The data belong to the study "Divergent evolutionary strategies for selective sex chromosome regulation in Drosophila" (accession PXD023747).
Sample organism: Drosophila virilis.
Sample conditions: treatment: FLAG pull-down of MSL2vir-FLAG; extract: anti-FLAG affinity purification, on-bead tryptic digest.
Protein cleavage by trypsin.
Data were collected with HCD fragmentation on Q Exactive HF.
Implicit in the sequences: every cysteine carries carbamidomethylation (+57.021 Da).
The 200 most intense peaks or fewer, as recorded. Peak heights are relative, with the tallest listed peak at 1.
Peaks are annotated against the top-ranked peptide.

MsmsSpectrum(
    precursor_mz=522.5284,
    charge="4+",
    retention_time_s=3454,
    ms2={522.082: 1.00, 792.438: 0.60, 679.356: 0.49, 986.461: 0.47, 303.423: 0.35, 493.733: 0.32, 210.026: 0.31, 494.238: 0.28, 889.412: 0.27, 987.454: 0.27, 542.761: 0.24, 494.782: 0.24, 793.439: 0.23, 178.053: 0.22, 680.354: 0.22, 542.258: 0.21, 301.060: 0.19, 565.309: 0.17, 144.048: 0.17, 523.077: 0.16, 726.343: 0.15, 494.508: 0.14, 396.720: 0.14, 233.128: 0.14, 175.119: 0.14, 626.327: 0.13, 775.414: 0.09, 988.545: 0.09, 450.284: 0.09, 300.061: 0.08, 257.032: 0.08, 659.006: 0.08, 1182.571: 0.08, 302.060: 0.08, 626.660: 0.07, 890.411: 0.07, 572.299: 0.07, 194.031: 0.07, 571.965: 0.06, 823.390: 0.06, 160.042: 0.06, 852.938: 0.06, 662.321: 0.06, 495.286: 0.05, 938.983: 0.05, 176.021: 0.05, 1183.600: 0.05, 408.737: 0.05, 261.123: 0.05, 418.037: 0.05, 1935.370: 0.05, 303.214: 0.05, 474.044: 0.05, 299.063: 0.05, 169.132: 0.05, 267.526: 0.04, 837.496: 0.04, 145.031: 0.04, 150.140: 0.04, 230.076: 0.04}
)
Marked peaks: y1 = 175.12, y2 = 303.21, y3 = 450.28, y4 = 565.31, y5 = 679.36, y6 = 792.44, y6²⁺ = 396.72, y8 = 988.55, y8²⁺ = 494.78, y14³⁺ = 571.97, y15²⁺ = 938.98, y15³⁺ = 626.33, y5-NH3 = 662.32, y6-NH3 = 775.41, y8²⁺ 13C = 495.29, y14³⁺ 13C = 572.30, y15³⁺ 13C = 626.66, y5 13C = 680.35, y6 13C = 793.44
Rank 1: IPYVRPEEDPVLNDFKR - 99%
Modified residues: none | Molecular formula: C95H147N25O28 | Calculated monoisotopic mass: 2086.0847 Da | Explained intensity: 33% | Bonds covered: 9 of 16 | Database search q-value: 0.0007 | From protein: Uncharacterized protein (Dvir\GJ10510, B4M5U9) | Order not fixed by the main ion series: I1-P2, V4-D9, P10-V11